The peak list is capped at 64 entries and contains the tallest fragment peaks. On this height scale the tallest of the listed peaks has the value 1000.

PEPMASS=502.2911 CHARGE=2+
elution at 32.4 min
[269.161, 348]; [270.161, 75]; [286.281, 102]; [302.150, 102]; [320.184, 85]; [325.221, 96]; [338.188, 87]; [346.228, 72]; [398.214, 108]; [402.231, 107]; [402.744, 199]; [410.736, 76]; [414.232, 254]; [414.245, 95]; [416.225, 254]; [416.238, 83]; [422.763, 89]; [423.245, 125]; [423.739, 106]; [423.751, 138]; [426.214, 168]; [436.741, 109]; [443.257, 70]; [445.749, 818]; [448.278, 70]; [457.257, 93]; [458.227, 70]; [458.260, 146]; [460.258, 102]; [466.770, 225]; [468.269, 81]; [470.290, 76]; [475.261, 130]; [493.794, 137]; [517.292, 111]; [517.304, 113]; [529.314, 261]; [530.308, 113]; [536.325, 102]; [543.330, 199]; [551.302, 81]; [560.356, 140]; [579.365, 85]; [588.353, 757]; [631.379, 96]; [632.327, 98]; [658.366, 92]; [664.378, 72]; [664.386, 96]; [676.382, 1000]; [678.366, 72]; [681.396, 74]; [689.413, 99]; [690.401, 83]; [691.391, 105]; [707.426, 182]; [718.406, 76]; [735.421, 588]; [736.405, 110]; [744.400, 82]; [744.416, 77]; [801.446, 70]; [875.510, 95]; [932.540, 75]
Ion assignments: y_2 +HL (269.161) | y_3 +F (416.225) | y_4 +L (529.314) | y_5 +F (676.382) | y_6++ +K (402.744) | y_7 +A (875.510) | y_8 +G (932.540) | y_8++ (466.770) | b_5 (475.261) | b_6 +L (588.353) | b_7 +F (735.421) | b_8++ +H (436.741) | y_8-NH3++ (458.260) | b_5-H2O (457.257) | b_7-NH3 (718.406) | a_6 (560.356) | a_7 (707.426) | int. KFLF (536.325)
Candidates, best first:
1. AGAKFLFHL, confident
Chemical formula: C50H74N12O10
Calculated monoisotopic mass: 1002.5651 Da
Intensity explained: 47%
Cleavages seen: 8 of 8
From protein: Signal transducer and activator of transcription 2 (Stat2, Q9WVL2)
Species: Mus musculus
Stretches of unproven order: none

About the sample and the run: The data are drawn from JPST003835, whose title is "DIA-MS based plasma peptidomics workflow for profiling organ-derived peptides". The origin of the sample is Mus musculus. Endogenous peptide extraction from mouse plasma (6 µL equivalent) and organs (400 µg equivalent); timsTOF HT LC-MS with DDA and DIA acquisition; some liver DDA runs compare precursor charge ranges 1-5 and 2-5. Conditions of this sample: material: plasma; extract: endogenous peptide extract. The peptides went into the measurement without being digested by a protease. The data come from timsTOF HT.